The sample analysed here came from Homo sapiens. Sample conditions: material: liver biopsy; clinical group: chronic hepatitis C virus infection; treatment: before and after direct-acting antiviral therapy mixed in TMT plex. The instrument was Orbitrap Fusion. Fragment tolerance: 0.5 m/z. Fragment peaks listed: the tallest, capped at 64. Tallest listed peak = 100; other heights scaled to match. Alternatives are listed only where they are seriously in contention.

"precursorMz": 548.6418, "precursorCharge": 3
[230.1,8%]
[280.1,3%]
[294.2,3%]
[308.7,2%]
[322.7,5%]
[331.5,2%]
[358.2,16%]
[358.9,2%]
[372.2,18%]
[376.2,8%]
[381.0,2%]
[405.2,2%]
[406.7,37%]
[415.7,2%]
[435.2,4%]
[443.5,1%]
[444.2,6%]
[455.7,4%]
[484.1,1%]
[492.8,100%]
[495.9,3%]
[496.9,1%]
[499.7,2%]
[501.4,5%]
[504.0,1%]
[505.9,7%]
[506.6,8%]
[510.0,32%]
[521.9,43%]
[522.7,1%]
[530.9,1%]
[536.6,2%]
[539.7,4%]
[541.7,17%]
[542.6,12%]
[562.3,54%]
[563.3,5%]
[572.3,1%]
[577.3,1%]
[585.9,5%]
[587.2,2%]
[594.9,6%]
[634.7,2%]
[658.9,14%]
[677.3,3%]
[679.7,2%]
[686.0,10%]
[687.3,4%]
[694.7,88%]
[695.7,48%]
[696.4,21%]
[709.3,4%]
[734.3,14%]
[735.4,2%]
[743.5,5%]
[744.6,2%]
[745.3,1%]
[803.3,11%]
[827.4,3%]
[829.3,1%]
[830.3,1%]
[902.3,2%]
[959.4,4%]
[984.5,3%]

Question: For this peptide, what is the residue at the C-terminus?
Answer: Lysine, K.

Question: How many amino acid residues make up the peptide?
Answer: Length: 8 residues.

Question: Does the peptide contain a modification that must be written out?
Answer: Yes. Mods: a TMT 6/10/11-plex tag on the N-terminus, a TMT 6/10/11-plex tag on K1, phosphorylation on S4 and a TMT 6/10/11-plex tag on K8.

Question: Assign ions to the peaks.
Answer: 376.2: y1, 562.3: y2, 677.3: y3, 734.3: y4, 294.2: b1²⁺, 322.7: b2²⁺, 743.5: b3, 372.2: b3²⁺, 455.7: b4²⁺, 541.7: b6²⁺, 634.7: b7²⁺, 358.2: y1-H2O, 803.3: y5-H3PO4, 959.4: y7-H3PO4, 406.7: b4-H3PO4²⁺, 435.2: b5-H3PO4²⁺, 984.5: b6-H3PO4, 492.8: b6-H3PO4²⁺, 585.9: b7-H3PO4²⁺, 563.3: y2 iso1, 735.4: y4 iso1, 744.6: b3 iso1

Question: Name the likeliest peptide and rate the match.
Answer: (tmt)-K(tmt)GVS(ph)GDWK(tmt)
Probability: 0.99

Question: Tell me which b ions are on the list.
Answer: b1, b2, b3, b4, b6 and b7.